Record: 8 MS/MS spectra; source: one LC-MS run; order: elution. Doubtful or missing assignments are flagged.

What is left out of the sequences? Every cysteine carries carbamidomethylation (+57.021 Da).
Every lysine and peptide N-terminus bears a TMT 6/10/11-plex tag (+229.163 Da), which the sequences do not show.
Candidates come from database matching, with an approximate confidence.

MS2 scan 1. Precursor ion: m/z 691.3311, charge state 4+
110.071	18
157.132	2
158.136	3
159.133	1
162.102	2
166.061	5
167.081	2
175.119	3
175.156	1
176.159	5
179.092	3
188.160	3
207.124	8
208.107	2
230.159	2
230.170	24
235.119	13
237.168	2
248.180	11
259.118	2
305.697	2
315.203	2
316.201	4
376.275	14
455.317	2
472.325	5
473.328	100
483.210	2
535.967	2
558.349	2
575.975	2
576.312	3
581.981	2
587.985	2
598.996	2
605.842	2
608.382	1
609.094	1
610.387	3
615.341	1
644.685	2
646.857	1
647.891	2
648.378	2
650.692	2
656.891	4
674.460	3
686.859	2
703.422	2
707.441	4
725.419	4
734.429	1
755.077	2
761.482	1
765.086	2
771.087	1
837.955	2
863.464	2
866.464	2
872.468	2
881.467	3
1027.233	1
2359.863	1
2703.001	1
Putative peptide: SKTPSRQS[+79.9663]HS[+79.9663]SSS[+79.9663]PHPK
Reliability: very low, 20%
Runners-up: SKTPSRQS[+79.9663]HSS[+79.9663]SS[+79.9663]PHPK, very low, 20%; SKTPSRQS[+79.9663]HSSS[+79.9663]S[+79.9663]PHPK, very low, 20%; SKTPSRQS[+79.9663]HS[+79.9663]S[+79.9663]SSPHPK, very low, 5%
Localization is not certain.
Matched peaks, taking the likeliest candidate:
110.071	18	Imm-H
157.132	2	unassigned
158.136	3	unassigned
159.133	1	unassigned
162.102	2	unassigned
166.061	5	unassigned
167.081	2	unassigned
175.119	3	unassigned
175.156	1	unassigned
176.159	5	unassigned
179.092	3	unassigned
188.160	3	unassigned
207.124	8	internal PH-CO
208.107	2	unassigned
230.159	2	unassigned
230.170	24	cleaved tag
235.119	13	internal PH
237.168	2	y2^2+
248.180	11	unassigned
259.118	2	unassigned
305.697	2	y3^2+
315.203	2	unassigned
316.201	4	unassigned
376.275	14	y1
455.317	2	y2-H2O
472.325	5	unassigned
473.328	100	y2
483.210	2	unassigned
535.967	2	unassigned
558.349	2	b6^2+
575.975	2	unassigned
576.312	3	unassigned
581.981	2	unassigned
587.985	2	unassigned
598.996	2	unassigned
605.842	2	unassigned
608.382	1	unassigned
609.094	1	unassigned
610.387	3	y3
615.341	1	unassigned
644.685	2	unassigned
646.857	1	unassigned
647.891	2	unassigned
648.378	2	unassigned
650.692	2	unassigned
656.891	4	b8-H3PO4^2+
674.460	3	b2
686.859	2	unassigned
703.422	2	unassigned
707.441	4	y4
725.419	4	b9-H3PO4^2+
734.429	1	unassigned
755.077	2	unassigned
761.482	1	unassigned
765.086	2	unassigned
771.087	1	unassigned
837.955	2	unassigned
863.464	2	unassigned
866.464	2	unassigned
872.468	2	unassigned
881.467	3	unassigned
1027.233	1	unassigned
2359.863	1	unassigned
2703.001	1	unassigned

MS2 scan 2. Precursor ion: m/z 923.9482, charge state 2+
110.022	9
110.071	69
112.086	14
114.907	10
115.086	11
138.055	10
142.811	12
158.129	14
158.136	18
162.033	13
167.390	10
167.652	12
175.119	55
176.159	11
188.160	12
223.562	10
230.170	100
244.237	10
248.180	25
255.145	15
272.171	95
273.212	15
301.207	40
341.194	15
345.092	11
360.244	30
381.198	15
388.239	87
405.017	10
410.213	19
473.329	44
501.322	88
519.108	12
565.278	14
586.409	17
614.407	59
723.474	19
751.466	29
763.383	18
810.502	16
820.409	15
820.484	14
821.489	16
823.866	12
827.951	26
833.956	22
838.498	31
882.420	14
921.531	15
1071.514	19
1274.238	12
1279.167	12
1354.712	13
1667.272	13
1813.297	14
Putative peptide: ASLLHSM[+15.9949]PTHSS[+79.9663]PR via the M+1 peak
Reliability: high, 95%
Runners-up: none close
Mods: oxidation on M7 and phosphorylation on S12
Calculated mass: 1844.8807 Da
From protein: CLIP-associating protein 2 (CLASP2, O75122)
Location: 1002-1015
Taxon: Homo sapiens
Matched peaks:
110.022	9	unassigned
110.071	69	Imm-H
112.086	14	Imm-R-NH3
114.907	10	unassigned
115.086	11	unassigned
138.055	10	unassigned
142.811	12	unassigned
158.129	14	unassigned
158.136	18	unassigned
162.033	13	unassigned
167.390	10	unassigned
167.652	12	unassigned
175.119	55	y1
176.159	11	unassigned
188.160	12	unassigned
223.562	10	unassigned
230.170	100	cleaved tag
244.237	10	unassigned
248.180	25	unassigned
255.145	15	y2-NH3
272.171	95	y2
273.212	15	a1
301.207	40	b1
341.194	15	y3-H3PO4
345.092	11	unassigned
360.244	30	a2
381.198	15	unassigned
388.239	87	b2
405.017	10	unassigned
410.213	19	unassigned
473.329	44	a3
501.322	88	b3
519.108	12	unassigned
565.278	14	y5-H3PO4
586.409	17	a4
614.407	59	b4
723.474	19	a5
751.466	29	b5
763.383	18	y7-H3PO4
810.502	16	a6
820.409	15	unassigned
820.484	14	b6-H2O
821.489	16	b6-H2O 13C
823.866	12	unassigned
827.951	26	unassigned
833.956	22	unassigned
838.498	31	b6
882.420	14	unassigned
921.531	15	b7-CH4SO
1071.514	19	unassigned
1274.238	12	unassigned
1279.167	12	unassigned
1354.712	13	unassigned
1667.272	13	unassigned
1813.297	14	unassigned

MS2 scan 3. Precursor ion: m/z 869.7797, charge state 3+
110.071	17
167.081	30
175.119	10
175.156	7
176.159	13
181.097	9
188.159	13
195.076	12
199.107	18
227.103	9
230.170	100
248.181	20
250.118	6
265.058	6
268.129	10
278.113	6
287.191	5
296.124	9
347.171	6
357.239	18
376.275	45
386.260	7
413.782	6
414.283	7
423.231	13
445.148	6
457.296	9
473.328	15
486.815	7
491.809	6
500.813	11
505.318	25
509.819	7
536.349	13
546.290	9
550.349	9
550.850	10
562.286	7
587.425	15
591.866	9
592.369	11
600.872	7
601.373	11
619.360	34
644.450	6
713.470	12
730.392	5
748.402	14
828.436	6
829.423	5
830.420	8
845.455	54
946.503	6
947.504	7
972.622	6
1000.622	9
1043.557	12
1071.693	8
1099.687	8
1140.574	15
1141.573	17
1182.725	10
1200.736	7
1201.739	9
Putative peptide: KGS[+79.9663]LSSVTPS[+79.9663]PTPENEK via the M+2 peak
Reliability: very high, 98%
Runners-up: none close
Mods: phosphorylation on S3 and phosphorylation on S10
Calculated mass: 2604.3058 Da
From protein: Amyloid beta precursor protein binding family B member 2 (APBB2, Q92870)
Location: 332-348
Taxon: Homo sapiens
Matched peaks:
110.071	17	unassigned
167.081	30	unassigned
175.119	10	unassigned
175.156	7	unassigned
176.159	13	unassigned
181.097	9	internal TP-H2O
188.159	13	unassigned
195.076	12	unassigned
199.107	18	internal TP
227.103	9	internal PE
230.170	100	cleaved tag
248.181	20	unassigned
250.118	6	unassigned
265.058	6	internal PS[+79.9663]
268.129	10	unassigned
278.113	6	unassigned
287.191	5	unassigned
296.124	9	unassigned
347.171	6	unassigned
357.239	18	b3-H3PO4^2+
376.275	45	y1
386.260	7	unassigned
413.782	6	b4-H3PO4^2+
414.283	7	b4-H3PO4^2+ 13C
423.231	13	y5^2+
445.148	6	unassigned
457.296	9	b5-H3PO4^2+
473.328	15	unassigned
486.815	7	unassigned
491.809	6	unassigned
500.813	11	b6-H3PO4^2+
505.318	25	y2
509.819	7	unassigned
536.349	13	unassigned
546.290	9	unassigned
550.349	9	b7-H3PO4^2+
550.850	10	b7-H3PO4^2+ 13C
562.286	7	unassigned
587.425	15	b1
591.866	9	unassigned
592.369	11	unassigned
600.872	7	b8-H3PO4^2+
601.373	11	b8-H3PO4^2+ 13C
619.360	34	y3
644.450	6	b2
713.470	12	b3-H3PO4
730.392	5	y4-H2O
748.402	14	y4
828.436	6	y5-NH3
829.423	5	unassigned
830.420	8	unassigned
845.455	54	y5
946.503	6	y6
947.504	7	y6 13C
972.622	6	unassigned
1000.622	9	b6-H3PO4
1043.557	12	y7
1071.693	8	unassigned
1099.687	8	b7-H3PO4
1140.574	15	unassigned
1141.573	17	unassigned
1182.725	10	unassigned
1200.736	7	b8-H3PO4
1201.739	9	b8-H3PO4 13C

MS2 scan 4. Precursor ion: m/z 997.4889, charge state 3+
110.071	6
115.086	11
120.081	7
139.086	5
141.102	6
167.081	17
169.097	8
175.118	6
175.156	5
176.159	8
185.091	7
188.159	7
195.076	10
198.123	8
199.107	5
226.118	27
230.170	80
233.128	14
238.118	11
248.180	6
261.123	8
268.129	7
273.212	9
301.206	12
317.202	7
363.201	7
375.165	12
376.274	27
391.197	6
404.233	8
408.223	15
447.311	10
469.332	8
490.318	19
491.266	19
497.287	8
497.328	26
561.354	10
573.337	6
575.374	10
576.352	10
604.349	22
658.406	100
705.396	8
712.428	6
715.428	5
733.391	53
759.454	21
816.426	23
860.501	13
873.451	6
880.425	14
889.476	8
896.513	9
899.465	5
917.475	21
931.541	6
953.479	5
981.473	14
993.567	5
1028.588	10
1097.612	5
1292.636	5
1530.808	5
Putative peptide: SSSLEM[+15.9949]TPYNTPQLS[+79.9663]PATTPANK via the M+1 peak
Reliability: moderate, 70%
Runners-up: SSSLEM[+15.9949]TPYNT[+79.9663]PQLSPATTPANK via the M+1 peak, very low, 20%
Localization is not certain.
From protein: GTPase-activating protein and VPS9 domain-containing protein 1 (GAPVD1, Q14C86)
Location: 452-474
Taxon: Homo sapiens
Matched peaks, taking the likeliest candidate:
110.071	6	unassigned
115.086	11	unassigned
120.081	7	unassigned
139.086	5	unassigned
141.102	6	internal PA-CO
167.081	17	unassigned
169.097	8	internal PA
175.118	6	unassigned
175.156	5	unassigned
176.159	8	unassigned
185.091	7	unassigned
188.159	7	unassigned
195.076	10	unassigned
198.123	8	internal PQ-CO
199.107	5	internal TP
226.118	27	internal PQ
230.170	80	cleaved tag
233.128	14	internal PY-CO
238.118	11	unassigned
248.180	6	unassigned
261.123	8	internal PY
268.129	7	unassigned
273.212	9	unassigned
301.206	12	unassigned
317.202	7	b1
363.201	7	unassigned
375.165	12	internal PYN
376.274	27	y1
391.197	6	unassigned
404.233	8	b2
408.223	15	unassigned
447.311	10	unassigned
469.332	8	unassigned
490.318	19	y2
491.266	19	b3
497.287	8	unassigned
497.328	26	unassigned
561.354	10	y3
573.337	6	unassigned
575.374	10	unassigned
576.352	10	a4
604.349	22	b4
658.406	100	y4
705.396	8	a5
712.428	6	unassigned
715.428	5	unassigned
733.391	53	b5
759.454	21	y5
816.426	23	b6-CH4SO
860.501	13	y6
873.451	6	unassigned
880.425	14	b6
889.476	8	unassigned
896.513	9	unassigned
899.465	5	unassigned
917.475	21	b7-CH4SO
931.541	6	y7
953.479	5	a7
981.473	14	b7
993.567	5	unassigned
1028.588	10	y8
1097.612	5	y9-H3PO4
1292.636	5	unassigned
1530.808	5	unassigned

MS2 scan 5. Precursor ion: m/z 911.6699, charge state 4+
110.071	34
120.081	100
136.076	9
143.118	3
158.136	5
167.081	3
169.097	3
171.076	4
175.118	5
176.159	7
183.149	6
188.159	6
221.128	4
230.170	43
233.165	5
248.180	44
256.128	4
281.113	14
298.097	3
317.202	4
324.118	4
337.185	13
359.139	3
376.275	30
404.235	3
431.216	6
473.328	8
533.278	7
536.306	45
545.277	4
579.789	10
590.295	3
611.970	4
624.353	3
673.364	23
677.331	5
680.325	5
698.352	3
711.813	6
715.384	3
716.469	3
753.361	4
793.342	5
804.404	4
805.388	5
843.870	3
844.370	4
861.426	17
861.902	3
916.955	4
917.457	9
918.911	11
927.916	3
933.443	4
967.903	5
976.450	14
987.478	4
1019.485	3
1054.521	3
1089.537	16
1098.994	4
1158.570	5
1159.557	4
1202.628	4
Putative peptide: SSEGSQQRS[+79.9663]PSYTN[+0.9840]DSTATFIIDGMHCK
Reliability: high, 90%
Runners-up: none close
Mods: phosphorylation on S9 and deamidation on N14
Calculated mass: 3642.6373 Da
From protein: Copper-transporting ATPase 1 (ATP7A, Q04656)
Location: 262-289
Taxon: Homo sapiens
Matched peaks:
110.071	34	Imm-H
120.081	100	Imm-F
136.076	9	Imm-Y
143.118	3	unassigned
158.136	5	unassigned
167.081	3	unassigned
169.097	3	unassigned
171.076	4	unassigned
175.118	5	unassigned
176.159	7	unassigned
183.149	6	unassigned
188.159	6	unassigned
221.128	4	unassigned
230.170	43	cleaved tag
233.165	5	unassigned
248.180	44	unassigned
256.128	4	unassigned
281.113	14	unassigned
298.097	3	internal HC
317.202	4	b1
324.118	4	unassigned
337.185	13	y3^2+
359.139	3	unassigned
376.275	30	y1
404.235	3	b2
431.216	6	y5^2+
473.328	8	unassigned
533.278	7	b3
536.306	45	y2
545.277	4	b8^2+
579.789	10	b9-H3PO4^2+
590.295	3	b4
611.970	4	unassigned
624.353	3	unassigned
673.364	23	y3
677.331	5	b5
680.325	5	unassigned
698.352	3	unassigned
711.813	6	b11-H2O^2+
715.384	3	unassigned
716.469	3	unassigned
753.361	4	b12-H3PO4^2+
793.342	5	b12-H2O^2+
804.404	4	y4
805.388	5	b6
843.870	3	b13-H2O^2+
844.370	4	b13-H2O^2+ 13C
861.426	17	y5
861.902	3	unassigned
916.955	4	unassigned
917.457	9	unassigned
918.911	11	b15-H3PO4^2+
927.916	3	unassigned
933.443	4	b7
967.903	5	b15^2+
976.450	14	y6
987.478	4	unassigned
1019.485	3	unassigned
1054.521	3	unassigned
1089.537	16	b8
1098.994	4	b19-H3PO4^2+
1158.570	5	b9-H3PO4
1159.557	4	unassigned
1202.628	4	y8

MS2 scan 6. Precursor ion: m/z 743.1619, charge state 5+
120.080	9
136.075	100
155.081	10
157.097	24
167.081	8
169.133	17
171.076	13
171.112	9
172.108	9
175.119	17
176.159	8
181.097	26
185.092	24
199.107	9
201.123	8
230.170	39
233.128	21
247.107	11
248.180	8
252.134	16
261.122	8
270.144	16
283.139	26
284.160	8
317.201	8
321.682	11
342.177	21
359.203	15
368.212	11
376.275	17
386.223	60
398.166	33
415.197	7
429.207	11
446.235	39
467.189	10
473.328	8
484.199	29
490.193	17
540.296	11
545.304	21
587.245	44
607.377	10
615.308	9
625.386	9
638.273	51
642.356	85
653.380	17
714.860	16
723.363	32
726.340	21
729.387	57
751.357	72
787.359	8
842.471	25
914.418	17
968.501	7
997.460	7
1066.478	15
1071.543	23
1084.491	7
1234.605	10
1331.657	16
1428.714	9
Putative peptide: SS[+79.9663]PGLYTSPGQDSLQPTAVSPPYGGDISPVSPSR via the M+1 peak
Reliability: high, 85%
Runners-up: none close
Mods: phosphorylation on S2
Calculated mass: 3709.7716 Da
From protein: Synaptopodin (SYNPO, Q8N3V7)
Location: 863-896
Taxon: Homo sapiens
Matched peaks:
120.080	9	unassigned
136.075	100	Imm-Y
155.081	10	internal PG
157.097	24	internal SP-CO
167.081	8	internal SP-H2O
169.133	17	unassigned
171.076	13	unassigned
171.112	9	internal GL
172.108	9	unassigned
175.119	17	y1
176.159	8	unassigned
181.097	26	internal PT-H2O
185.092	24	internal SP
199.107	9	internal PT
201.123	8	internal SL
230.170	39	cleaved tag
233.128	21	internal PY-CO
247.107	11	unassigned
248.180	8	unassigned
252.134	16	internal PTA-H2O
261.122	8	internal PY
270.144	16	internal PTA
283.139	26	internal PGQ
284.160	8	internal VSP
317.201	8	b1
321.682	11	y6^2+
342.177	21	y3-NH3
359.203	15	y3
368.212	11	unassigned
376.275	17	unassigned
386.223	60	b2-H3PO4
398.166	33	internal PGQD
415.197	7	internal PPYG
429.207	11	y4-NH3
446.235	39	y4
467.189	10	unassigned
473.328	8	unassigned
484.199	29	b2
490.193	17	internal PYGGD
540.296	11	b4-H3PO4
545.304	21	y5
587.245	44	internal PPYGGD
607.377	10	unassigned
615.308	9	unassigned
625.386	9	unassigned
638.273	51	b4
642.356	85	y6
653.380	17	b5-H3PO4
714.860	16	y14^2+
723.363	32	prec-H3PO4^5+
726.340	21	unassigned
729.387	57	y7
751.357	72	b5
787.359	8	unassigned
842.471	25	y8
914.418	17	b6
968.501	7	unassigned
997.460	7	b7-H2O
1066.478	15	unassigned
1071.543	23	y11
1084.491	7	b8-H2O
1234.605	10	y12
1331.657	16	y13
1428.714	9	y14

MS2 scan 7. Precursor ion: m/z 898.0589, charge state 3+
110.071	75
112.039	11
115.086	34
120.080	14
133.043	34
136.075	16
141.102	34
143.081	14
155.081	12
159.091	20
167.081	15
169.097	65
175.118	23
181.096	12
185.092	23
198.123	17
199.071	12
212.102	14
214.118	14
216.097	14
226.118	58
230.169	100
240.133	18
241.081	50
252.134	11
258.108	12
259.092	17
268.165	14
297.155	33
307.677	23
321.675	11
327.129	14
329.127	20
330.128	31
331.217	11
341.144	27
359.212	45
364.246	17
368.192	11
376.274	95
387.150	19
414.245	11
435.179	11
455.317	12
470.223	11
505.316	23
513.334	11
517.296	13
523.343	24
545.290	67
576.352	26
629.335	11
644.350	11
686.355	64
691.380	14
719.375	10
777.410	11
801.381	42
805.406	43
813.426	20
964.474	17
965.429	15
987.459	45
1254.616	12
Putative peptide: EWPYCSQCPAVWN[+0.9840]GS[+79.9663]GAVSAR
Reliability: high, 90%
Runners-up: none close
Mods: deamidation on N13 and phosphorylation on S15
Calculated mass: 2691.1450 Da
From protein: Syntaxin-binding protein 3 (STXBP3, O00186)
Location: 494-514
Taxon: Homo sapiens
Matched peaks:
110.071	75	unassigned
112.039	11	unassigned
115.086	34	unassigned
120.080	14	unassigned
133.043	34	Imm-C(cam)
136.075	16	Imm-Y
141.102	34	unassigned
143.081	14	unassigned
155.081	12	unassigned
159.091	20	Imm-W
167.081	15	unassigned
169.097	65	unassigned
175.118	23	y1
181.096	12	unassigned
185.092	23	unassigned
198.123	17	unassigned
199.071	12	unassigned
212.102	14	unassigned
214.118	14	unassigned
216.097	14	unassigned
226.118	58	unassigned
230.169	100	cleaved tag
240.133	18	unassigned
241.081	50	unassigned
252.134	11	unassigned
258.108	12	unassigned
259.092	17	unassigned
268.165	14	internal PAV
297.155	33	unassigned
307.677	23	unassigned
321.675	11	unassigned
327.129	14	unassigned
329.127	20	internal CPA
330.128	31	unassigned
331.217	11	a1
341.144	27	unassigned
359.212	45	b1
364.246	17	unassigned
368.192	11	unassigned
376.274	95	unassigned
387.150	19	unassigned
414.245	11	y4-H2O
435.179	11	unassigned
455.317	12	unassigned
470.223	11	unassigned
505.316	23	unassigned
513.334	11	unassigned
517.296	13	a2
523.343	24	unassigned
545.290	67	b2
576.352	26	unassigned
629.335	11	y7-H3PO4
644.350	11	unassigned
686.355	64	y8-H3PO4
691.380	14	unassigned
719.375	10	unassigned
777.410	11	a4
801.381	42	y9-H3PO4
805.406	43	b4
813.426	20	unassigned
964.474	17	unassigned
965.429	15	b5
987.459	45	y10-H3PO4
1254.616	12	y13-H3PO4

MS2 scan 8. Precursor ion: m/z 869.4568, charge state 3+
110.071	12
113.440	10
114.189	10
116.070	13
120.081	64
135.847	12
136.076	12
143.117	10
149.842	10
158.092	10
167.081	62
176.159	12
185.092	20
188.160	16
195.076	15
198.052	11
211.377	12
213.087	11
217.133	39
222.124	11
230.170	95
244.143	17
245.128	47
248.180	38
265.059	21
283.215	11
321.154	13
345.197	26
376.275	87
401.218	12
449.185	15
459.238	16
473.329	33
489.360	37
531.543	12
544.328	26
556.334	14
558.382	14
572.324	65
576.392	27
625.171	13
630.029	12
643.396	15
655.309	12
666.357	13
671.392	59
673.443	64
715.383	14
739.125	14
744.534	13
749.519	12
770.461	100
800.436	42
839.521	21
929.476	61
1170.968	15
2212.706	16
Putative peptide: DGGLVEEPTPSPFLPS[+79.9663]PSLK via the M+1 peak
Reliability: high, 85%
Runners-up: DGGLVEEPTPS[+79.9663]PFLPSPSLK via the M+1 peak, very low, 5%; DGGLVEEPT[+79.9663]PSPFLPSPSLK via the M+1 peak, very low, 5%
Localization is not certain.
Mods: phosphorylation on S16
Calculated mass: 2604.3494 Da
From protein: Trinucleotide repeat-containing gene 6C protein (TNRC6C, Q9HCJ0)
Location: 1228-1247
Taxon: Homo sapiens
Matched peaks, taking the likeliest candidate:
110.071	12	unassigned
113.440	10	unassigned
114.189	10	unassigned
116.070	13	unassigned
120.081	64	Imm-F
135.847	12	unassigned
136.076	12	unassigned
143.117	10	unassigned
149.842	10	unassigned
158.092	10	unassigned
167.081	62	unassigned
176.159	12	unassigned
185.092	20	unassigned
188.160	16	unassigned
195.076	15	unassigned
198.052	11	unassigned
211.377	12	unassigned
213.087	11	unassigned
217.133	39	unassigned
222.124	11	unassigned
230.170	95	cleaved tag
244.143	17	unassigned
245.128	47	unassigned
248.180	38	unassigned
265.059	21	unassigned
283.215	11	unassigned
321.154	13	unassigned
345.197	26	b1
376.275	87	y1
401.218	12	unassigned
449.185	15	unassigned
459.238	16	b3
473.329	33	unassigned
489.360	37	y2
531.543	12	unassigned
544.328	26	a4
556.334	14	unassigned
558.382	14	y3-H2O
572.324	65	b4
576.392	27	y3
625.171	13	unassigned
630.029	12	unassigned
643.396	15	a5
655.309	12	unassigned
666.357	13	unassigned
671.392	59	b5
673.443	64	y4
715.383	14	unassigned
739.125	14	unassigned
744.534	13	unassigned
749.519	12	unassigned
770.461	100	unassigned
800.436	42	b6
839.521	21	y6-H3PO4
929.476	61	b7
1170.968	15	unassigned
2212.706	16	unassigned

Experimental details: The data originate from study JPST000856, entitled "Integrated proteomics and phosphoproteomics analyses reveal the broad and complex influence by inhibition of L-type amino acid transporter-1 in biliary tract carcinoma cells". Biological source: Homo sapiens. The sample: strain: KKU-100; material: biliary tract cancer cells; extract: IMAC phosphopeptide enrichment. Cleavage enzyme: trypsin. Which instrument? Q Exactive.